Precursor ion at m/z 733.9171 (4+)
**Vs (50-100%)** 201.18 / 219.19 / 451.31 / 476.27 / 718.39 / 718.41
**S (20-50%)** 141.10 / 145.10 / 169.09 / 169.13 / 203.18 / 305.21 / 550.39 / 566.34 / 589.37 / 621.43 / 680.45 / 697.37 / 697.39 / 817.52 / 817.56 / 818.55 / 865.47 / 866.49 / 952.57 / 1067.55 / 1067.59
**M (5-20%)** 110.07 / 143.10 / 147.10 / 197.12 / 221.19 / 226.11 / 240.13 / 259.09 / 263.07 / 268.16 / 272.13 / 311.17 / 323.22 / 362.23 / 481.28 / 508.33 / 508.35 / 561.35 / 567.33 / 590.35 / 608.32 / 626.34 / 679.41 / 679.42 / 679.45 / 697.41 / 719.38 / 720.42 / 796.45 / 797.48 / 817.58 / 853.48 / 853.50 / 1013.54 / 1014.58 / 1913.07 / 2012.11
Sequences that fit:
* [+304.2054]-SFSAVGVDPAIMGVGPAAAIPVAVK[+304.2054] - probable
PTMs: an iTRAQ 8-plex tag on the N-terminus and an iTRAQ 8-plex tag on K25 | Formula: C120[13C]14H222N32[15N]2O36S | Calculated mass: 2931.6717 Da | Explained intensity: 20% | Backbone bonds with an ion: 9 of 24
Fragment ions: 451.31 is y1, 550.39 is y2, 608.32 is b3-H2O, 621.43 is y3, 626.34 is b3, 697.39 is b4, 796.45 is b5, 817.56 is y5, 853.48 is b6, 1067.55 is b8

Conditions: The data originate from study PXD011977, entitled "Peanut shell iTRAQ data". Organism(s): Arachis hypogaea. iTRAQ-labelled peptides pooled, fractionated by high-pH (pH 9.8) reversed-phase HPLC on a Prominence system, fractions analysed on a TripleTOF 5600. Experimental condition: run type: fraction series; material: shell; extract: high-pH reversed-phase peptide fraction; itraq channels: mixed treatment conditions. The peptides result from digestion with trypsin. The instrument was TripleTOF 5600.